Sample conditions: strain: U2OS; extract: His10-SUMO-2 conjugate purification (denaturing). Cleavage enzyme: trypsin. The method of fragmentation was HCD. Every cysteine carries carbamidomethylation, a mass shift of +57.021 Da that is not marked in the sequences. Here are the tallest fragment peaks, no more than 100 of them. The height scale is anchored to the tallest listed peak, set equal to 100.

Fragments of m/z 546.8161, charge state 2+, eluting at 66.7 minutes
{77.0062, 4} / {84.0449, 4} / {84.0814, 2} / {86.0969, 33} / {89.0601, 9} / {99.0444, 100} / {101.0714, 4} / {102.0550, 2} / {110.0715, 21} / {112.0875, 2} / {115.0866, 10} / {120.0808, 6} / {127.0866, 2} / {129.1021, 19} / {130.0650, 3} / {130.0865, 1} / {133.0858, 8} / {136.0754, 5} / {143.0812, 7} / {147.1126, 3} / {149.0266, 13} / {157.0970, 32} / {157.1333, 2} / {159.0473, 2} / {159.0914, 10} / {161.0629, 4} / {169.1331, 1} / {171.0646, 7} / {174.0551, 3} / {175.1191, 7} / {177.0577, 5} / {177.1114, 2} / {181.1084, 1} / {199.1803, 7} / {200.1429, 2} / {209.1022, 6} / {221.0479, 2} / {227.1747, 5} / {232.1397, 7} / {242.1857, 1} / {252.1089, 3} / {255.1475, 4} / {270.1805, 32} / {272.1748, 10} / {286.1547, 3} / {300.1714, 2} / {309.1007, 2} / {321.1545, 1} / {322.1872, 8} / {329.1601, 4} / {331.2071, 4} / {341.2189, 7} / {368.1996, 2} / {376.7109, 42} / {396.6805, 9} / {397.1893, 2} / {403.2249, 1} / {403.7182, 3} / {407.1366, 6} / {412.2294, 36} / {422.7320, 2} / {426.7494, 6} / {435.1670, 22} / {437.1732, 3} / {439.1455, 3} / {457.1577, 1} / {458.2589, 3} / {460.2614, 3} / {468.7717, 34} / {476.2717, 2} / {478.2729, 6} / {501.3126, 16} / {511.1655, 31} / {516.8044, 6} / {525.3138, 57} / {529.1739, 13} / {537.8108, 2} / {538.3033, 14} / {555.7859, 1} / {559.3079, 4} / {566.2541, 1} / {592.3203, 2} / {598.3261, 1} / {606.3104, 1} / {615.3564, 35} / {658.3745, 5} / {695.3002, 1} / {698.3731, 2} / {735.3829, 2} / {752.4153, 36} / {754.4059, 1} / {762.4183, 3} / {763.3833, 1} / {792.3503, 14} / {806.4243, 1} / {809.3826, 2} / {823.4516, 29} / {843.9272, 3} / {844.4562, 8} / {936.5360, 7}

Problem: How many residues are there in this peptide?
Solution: Number of residues: 10.

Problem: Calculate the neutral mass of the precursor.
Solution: 1091.618 Da; that is (m/z − 1.00728) times 2.

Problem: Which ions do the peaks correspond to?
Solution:
- y1 +R, 175.1191
- y2 +G, 232.1397
- y3 +V, 331.2071
- y5 +GL, 501.3126
- y6 +N, 615.3564
- y7 +H, 752.4153
- y7++, 376.7109
- y8 +A, 823.4516
- y8++, 412.2294
- y9 +L, 936.5360
- y9++, 468.7717
- b1 +[Carbamyl]-I, 157.0970
- b2 +L, 270.1805
- b3 +A, 341.2189
- b4 +H, 478.2729
- b5 +N, 592.3203
- b7 +GL, 762.4183
- y6-NH3, 598.3261
- y7-NH3, 735.3829
- y7-NH3++, 368.1996
- y8-NH3, 806.4243
- y8-NH3++, 403.7182
- b4-H2O, 460.2614
- b8-NH3++, 422.7320
- a1, 129.1021
- a2, 242.1857
- parent-H2O++, 537.8108
- parent-NH3++, 538.3033
- int AH-CO, 181.1084
- int AH, 209.1022
- int HN, 252.1089
- int LAH, 322.1872
- Imm-L/I, 86.0969
- Imm-H, 110.0715
- Imm-R-NH3, 112.0875

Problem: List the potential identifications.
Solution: [Carbamyl]-ILAHNGLVGR
Confidence: secure